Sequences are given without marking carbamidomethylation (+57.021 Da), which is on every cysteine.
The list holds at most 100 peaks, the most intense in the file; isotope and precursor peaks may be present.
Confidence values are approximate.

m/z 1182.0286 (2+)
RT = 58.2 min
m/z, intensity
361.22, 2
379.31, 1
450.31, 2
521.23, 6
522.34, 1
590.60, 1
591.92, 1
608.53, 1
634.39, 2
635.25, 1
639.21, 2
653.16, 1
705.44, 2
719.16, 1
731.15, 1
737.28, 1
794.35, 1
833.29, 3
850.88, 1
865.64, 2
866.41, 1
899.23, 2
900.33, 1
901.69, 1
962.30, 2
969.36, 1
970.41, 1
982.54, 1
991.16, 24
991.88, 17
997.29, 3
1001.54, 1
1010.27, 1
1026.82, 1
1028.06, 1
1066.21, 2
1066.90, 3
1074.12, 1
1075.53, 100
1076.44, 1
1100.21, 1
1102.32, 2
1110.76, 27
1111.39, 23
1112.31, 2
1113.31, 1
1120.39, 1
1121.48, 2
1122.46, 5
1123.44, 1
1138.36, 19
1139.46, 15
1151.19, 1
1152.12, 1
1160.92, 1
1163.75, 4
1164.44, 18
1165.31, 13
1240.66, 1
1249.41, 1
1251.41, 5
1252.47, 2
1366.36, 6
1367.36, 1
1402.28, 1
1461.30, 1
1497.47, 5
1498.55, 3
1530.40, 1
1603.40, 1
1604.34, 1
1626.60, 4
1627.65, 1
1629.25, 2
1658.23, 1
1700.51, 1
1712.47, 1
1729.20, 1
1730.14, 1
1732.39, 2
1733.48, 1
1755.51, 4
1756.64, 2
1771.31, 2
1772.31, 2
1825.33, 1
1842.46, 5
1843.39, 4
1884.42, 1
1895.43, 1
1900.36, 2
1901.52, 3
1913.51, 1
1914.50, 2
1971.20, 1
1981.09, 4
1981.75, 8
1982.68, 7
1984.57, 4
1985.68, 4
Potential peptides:
* AAAPAPEEEMDECEQALAAEPK(+6.02), high
Formula: C91[13C]6H153N25O39S2; Precursor error: +1.1 ppm; Matched intensity: 56%; Backbone bonds with an ion: 14 of 21; Order not shown by the fragments: P4-A5, P6-E7, C13-E14, A16-L17, E20-K22
Annotated peaks: 361.22 (y3-H2O), 450.31 (y4), 521.23 (y5), 522.34 (y5 isotope), 705.44 (y7), 833.29 (y8), 991.16 (y17++), 997.29 (b10), 1066.21 (y19-H2O++), 1075.53 (y19++), 1110.76 (y20++), 1122.46 (y10), 1123.44 (y10 isotope), 1251.41 (y11), 1252.47 (y11 isotope), 1366.36 (y12), 1367.36 (y12 isotope), 1497.47 (y13), 1498.55 (y13 isotope), 1626.60 (y14), 1627.65 (y14 isotope), 1755.51 (y15), 1756.64 (y15 isotope), 1842.46 (b17), 1843.39 (b17 isotope), 1981.75 (y17), 1982.68 (y17 isotope), 1984.57 (b19), 1985.68 (b19 isotope)

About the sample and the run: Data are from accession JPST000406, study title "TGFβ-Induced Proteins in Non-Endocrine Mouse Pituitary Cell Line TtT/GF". The sample was taken from Mus musculus. Sample details: strain: TtT/GF; material: cultured cells; silac mix: vehicle (light) and TGFβ (heavy); fraction: fraction 1. The proteins underwent trypsin digestion. Spectrometer: LTQ Orbitrap. Low-resolution MS/MS; allow 0.5 m/z on fragment masses.